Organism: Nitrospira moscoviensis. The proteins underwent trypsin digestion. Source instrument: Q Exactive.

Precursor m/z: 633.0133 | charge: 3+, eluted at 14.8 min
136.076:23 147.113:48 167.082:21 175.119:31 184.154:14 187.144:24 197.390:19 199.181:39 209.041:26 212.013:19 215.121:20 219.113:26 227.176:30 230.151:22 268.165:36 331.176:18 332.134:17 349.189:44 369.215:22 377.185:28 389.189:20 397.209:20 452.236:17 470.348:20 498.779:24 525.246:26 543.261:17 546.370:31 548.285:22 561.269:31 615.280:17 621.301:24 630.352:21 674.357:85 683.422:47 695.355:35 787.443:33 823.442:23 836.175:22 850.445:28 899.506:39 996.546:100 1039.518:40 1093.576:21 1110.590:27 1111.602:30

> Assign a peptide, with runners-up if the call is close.
KMEATLLNPSEHGLTKK (confident)

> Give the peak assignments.
ion	m/z
y1	147.113
y5	546.370
y6	683.422
y8	899.506
y9	996.546
y9^2	498.779
y10	1110.590
b3	389.189
b5	561.269
b6	674.357
b7	787.443
y10-NH3	1093.576
b5-H2O	543.261
internal PSEHGL	621.301
y10 isotope	1111.602

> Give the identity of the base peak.
The signal at m/z 996.546 is annotated y9: the last 9 residues (PSEHGLTKK), charge 1+.

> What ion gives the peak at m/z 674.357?
The peak at m/z 674.357 comes from b6, that is, the first 6 residues (KMEATL), charge 1+.

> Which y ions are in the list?
y1, y5, y6, y8, y9 and y10.

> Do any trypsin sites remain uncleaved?
Yes; the enzyme missed 2, after K1 and K16.